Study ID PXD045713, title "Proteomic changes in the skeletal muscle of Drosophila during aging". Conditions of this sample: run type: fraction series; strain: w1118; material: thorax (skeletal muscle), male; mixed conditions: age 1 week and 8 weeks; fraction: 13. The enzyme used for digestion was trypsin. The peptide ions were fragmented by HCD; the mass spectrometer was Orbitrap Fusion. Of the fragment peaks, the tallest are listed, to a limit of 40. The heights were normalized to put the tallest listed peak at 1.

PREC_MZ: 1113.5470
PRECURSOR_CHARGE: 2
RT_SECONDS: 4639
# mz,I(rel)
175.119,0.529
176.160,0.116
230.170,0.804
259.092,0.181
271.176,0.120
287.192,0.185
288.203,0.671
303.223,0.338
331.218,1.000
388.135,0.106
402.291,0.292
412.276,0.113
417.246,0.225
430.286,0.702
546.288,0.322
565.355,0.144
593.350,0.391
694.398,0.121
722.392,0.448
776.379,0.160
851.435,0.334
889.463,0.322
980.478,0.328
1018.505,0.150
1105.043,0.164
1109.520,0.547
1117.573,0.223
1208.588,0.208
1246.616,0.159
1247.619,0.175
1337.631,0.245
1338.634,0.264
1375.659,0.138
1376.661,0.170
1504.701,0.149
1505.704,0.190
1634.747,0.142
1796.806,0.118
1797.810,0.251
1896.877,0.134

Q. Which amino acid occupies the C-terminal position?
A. Arginine (R).

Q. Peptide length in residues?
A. 16 residues in total.

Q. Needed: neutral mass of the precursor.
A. 2225.079 Da [(m/z − 1.00728) × 2].

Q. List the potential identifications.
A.
- (tmt)-TVYEEEEVELTEEEIR | firm

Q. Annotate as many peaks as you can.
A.
| m/z | ion |
|---|---|
| 175.12 | y1 |
| 288.20 | y2 |
| 417.25 | y3 |
| 546.29 | y4 |
| 776.38 | y6 |
| 889.46 | y7 |
| 1018.51 | y8 |
| 1117.57 | y9 |
| 1246.62 | y10 |
| 1375.66 | y11 |
| 1504.70 | y12 |
| 1796.81 | y14 |
| 331.22 | b1 |
| 430.29 | b2 |
| 593.35 | b3 |
| 722.39 | b4 |
| 851.44 | b5 |
| 980.48 | b6 |
| 1109.52 | b7 |
| 1208.59 | b8 |
| 1337.63 | b9 |
| 271.18 | y2-NH3 |
| 412.28 | b2-H2O |
| 303.22 | a1 |
| 402.29 | a2 |
| 565.36 | a3 |
| 694.40 | a4 |
| 1105.04 | precursor-NH3^2 |
| 259.09 | int. EE |
| 388.14 | int. EEE |
| 230.17 | whole tag |
| 1247.62 | y10 M+1 |
| 1338.63 | b9 M+1 |
| 1376.66 | y11 M+1 |
| 1505.70 | y12 M+1 |
| 1797.81 | y14 M+1 |

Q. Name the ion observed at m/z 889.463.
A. m/z 889.463 is labelled y7, which refers to the last 7 residues (LTEEEIR), charge 1+.

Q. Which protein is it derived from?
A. Uncharacterized protein, isoform B (CG9480, A0A0B4LH29), residues 283 to 298 (shared; other genes: 1).

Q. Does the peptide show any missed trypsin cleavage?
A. Zero.